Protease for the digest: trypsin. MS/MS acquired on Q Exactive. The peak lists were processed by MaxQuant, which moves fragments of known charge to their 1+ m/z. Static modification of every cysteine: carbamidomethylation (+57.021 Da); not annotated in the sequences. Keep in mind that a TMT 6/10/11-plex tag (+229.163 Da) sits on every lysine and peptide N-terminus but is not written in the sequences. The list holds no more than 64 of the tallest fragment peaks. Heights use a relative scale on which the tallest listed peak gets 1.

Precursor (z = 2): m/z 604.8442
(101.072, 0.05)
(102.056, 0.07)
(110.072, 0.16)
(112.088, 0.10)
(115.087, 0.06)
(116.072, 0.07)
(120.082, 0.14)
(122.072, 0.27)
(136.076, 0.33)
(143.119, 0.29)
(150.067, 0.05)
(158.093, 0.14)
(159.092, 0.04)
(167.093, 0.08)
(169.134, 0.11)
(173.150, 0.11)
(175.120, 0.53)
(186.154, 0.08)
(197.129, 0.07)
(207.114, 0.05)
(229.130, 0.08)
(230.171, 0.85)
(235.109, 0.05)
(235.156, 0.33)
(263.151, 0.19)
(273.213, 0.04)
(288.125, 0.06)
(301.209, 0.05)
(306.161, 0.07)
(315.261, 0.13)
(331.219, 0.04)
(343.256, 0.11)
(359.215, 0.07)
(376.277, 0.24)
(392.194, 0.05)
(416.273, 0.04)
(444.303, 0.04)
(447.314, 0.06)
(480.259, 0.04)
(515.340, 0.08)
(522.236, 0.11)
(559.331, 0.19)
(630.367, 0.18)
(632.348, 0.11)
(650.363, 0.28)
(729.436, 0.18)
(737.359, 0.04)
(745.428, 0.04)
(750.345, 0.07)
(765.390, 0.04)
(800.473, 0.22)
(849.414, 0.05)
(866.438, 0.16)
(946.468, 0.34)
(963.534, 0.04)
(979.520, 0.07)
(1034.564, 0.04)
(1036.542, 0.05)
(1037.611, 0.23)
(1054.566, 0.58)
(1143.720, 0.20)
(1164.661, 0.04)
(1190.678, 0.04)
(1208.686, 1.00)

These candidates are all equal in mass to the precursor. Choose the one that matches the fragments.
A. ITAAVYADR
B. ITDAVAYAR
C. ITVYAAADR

Result: B, ITDAVAYAR.

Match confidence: almost certain, 99%
Assigned peaks:
m/z 112.088: immonium R-17
m/z 136.076: immonium Y
m/z 158.093: y1-17
m/z 175.120: y1
m/z 229.130: y2-17
m/z 230.171: whole tag
m/z 315.261: a1
m/z 343.256: b1
m/z 392.194: y3-17
m/z 444.303: b2
m/z 480.259: y4
m/z 559.331: b3
m/z 630.367: b4
m/z 650.363: y6
m/z 729.436: b5
m/z 765.390: y7
m/z 800.473: b6
m/z 849.414: y8-17
m/z 866.438: y8
m/z 963.534: b7
m/z 1208.686: p